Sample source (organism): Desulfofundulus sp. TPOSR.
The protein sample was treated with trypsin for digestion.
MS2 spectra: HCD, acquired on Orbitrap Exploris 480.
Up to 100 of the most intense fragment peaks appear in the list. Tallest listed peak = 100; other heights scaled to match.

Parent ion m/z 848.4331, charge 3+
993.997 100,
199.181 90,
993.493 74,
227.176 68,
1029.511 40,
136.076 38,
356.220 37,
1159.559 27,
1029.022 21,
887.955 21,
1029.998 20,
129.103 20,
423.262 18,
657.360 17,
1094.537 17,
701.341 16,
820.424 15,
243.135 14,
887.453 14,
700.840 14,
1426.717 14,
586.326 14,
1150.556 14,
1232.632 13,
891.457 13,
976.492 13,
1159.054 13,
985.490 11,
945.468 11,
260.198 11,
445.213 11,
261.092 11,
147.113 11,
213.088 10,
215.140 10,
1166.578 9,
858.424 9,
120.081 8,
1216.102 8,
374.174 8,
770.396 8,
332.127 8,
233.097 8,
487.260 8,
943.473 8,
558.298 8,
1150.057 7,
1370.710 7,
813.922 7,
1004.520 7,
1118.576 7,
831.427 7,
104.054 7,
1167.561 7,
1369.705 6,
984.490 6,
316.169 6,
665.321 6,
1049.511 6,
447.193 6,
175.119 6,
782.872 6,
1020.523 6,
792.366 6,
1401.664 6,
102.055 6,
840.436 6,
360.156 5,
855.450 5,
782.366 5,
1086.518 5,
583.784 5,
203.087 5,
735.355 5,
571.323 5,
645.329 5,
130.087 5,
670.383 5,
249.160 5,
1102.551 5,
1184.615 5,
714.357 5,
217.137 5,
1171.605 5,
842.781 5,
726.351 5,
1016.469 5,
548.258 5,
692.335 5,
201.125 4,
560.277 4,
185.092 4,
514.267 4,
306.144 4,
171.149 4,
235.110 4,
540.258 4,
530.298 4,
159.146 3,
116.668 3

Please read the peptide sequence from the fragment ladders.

Charge 3+ and m/z 848.4331 put the neutral mass of the precursor at 2542.277 Da.

From a start of water plus a proton (19.018), the y ions read from the C-terminal end:
y1 147.113: +128.095 = K
y2 260.198: +113.085 = L/I
y3 423.262: +163.064 = Y
y4 586.326: +163.064 = Y
y5 657.360: +71.034 = A
y6 820.424: +163.064 = Y
y7 891.457: +71.033 = A
y9 1118.576: +227.119 = a gap (could be A + R, or L/I + N, or Q + V, in either order)
y10 1232.632: +114.056 = N
y11 1369.705: +137.073 = H
y12 1426.717: +57.012 = G
Delta mass, final y ion to intact peptide (MH+): 1116.57 = a stretch of undetermined residues

From a start of one proton (1.007), the b ions read from the N-terminal end:
b2 227.176: +226.169 = possibly L/I + L/I
b3 356.220: +129.044 = E
b4 487.260: +131.040 = M
b5 558.298: +71.038 = A

Given the precursor mass, the b ion at 558.298 and the y ion at 1426.717 break bonds that are 559.28 apart: a stretch of undetermined residues

Together the steps give [gap 226.169]EMA[gap 559.28]GHN[gap 227.119]AYAYYLK, with each open stretch written as its mass. Any L could be I.

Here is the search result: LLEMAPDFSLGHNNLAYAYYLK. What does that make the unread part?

The gap of 226.169 is LL, calculated 226.168.
The gap of 559.28 is PDFSL, calculated 559.264.
The gap of 227.119 is NL, calculated 227.127.
Total: 2542.257 Da calculated, 2542.277 Da from the precursor.

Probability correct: 0.99
Fragment annotation: 993.997 is y17²⁺ M+1, 199.181 is a2, 993.493 is y17²⁺, 227.176 is b2, 136.076 is immonium Y, 356.220 is b3, 1159.559 is y20²⁺ M+1, 1029.022 is y18²⁺, 887.955 is y15²⁺ M+1, 129.103 is y1-H2O, 423.262 is y3, 657.360 is y5, 1094.537 is y19²⁺, 820.424 is y6, 243.135 is int. LE, 887.453 is y15²⁺, 1426.717 is y12, 586.326 is y4, 1150.556 is y20-NH3²⁺, 1232.632 is y10, 891.457 is y7, 1159.054 is y20²⁺, 260.198 is y2, 445.213 is int. LEMA, 261.092 is int. EM, 147.113 is y1, 213.088 is int. PD, 215.140 is int. LE-CO, 120.081 is immonium F, 374.174 is int. LEM, 770.396 is y13²⁺, 332.127 is int. EMA, 233.097 is int. EM-CO, 487.260 is b4, 558.298 is b5, 1150.057 is y20-H2O²⁺, 1370.710 is y11 M+1, 813.922 is y14²⁺, 1118.576 is y9, 104.054 is immonium M, 1369.705 is y11, 984.490 is y17-H2O²⁺, 102.055 is immonium E, 360.156 is int. PDF, 203.087 is int. MA, 130.087 is y1-NH3, 201.125 is int. SL, 560.277 is int. PDFSL, 185.092 is int. PD-CO, 306.144 is int. AYA, 235.110 is int. FS